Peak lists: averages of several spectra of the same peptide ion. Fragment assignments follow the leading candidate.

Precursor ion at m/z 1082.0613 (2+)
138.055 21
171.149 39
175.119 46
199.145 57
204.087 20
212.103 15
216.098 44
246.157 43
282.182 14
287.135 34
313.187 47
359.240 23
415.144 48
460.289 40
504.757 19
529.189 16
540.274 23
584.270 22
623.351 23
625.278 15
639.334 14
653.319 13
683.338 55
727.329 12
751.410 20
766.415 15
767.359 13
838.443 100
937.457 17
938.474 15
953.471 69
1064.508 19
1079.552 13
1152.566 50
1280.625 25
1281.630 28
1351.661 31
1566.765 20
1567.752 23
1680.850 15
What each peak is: y1 +R 175.119, y2 +A 246.157, y3 +L 359.240, y4 +T 460.289, y5 +Y 623.351, y6 +Q 751.410, y7 +S 838.443, b2 +SQ 216.098, b3 +A 287.135
First choice: SQAVVLSQAQAQNSQYTLAR
Confidence: highly likely, 90%
Monoisotopic mass: 2162.1080 Da | Cleavages seen: 9 of 19 | Species: Escherichia coli | Residues whose order the peaks leave open: S1-Q2, V4-N13

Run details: Species sampled: Escherichia coli. Precursors were fragmented using HCD.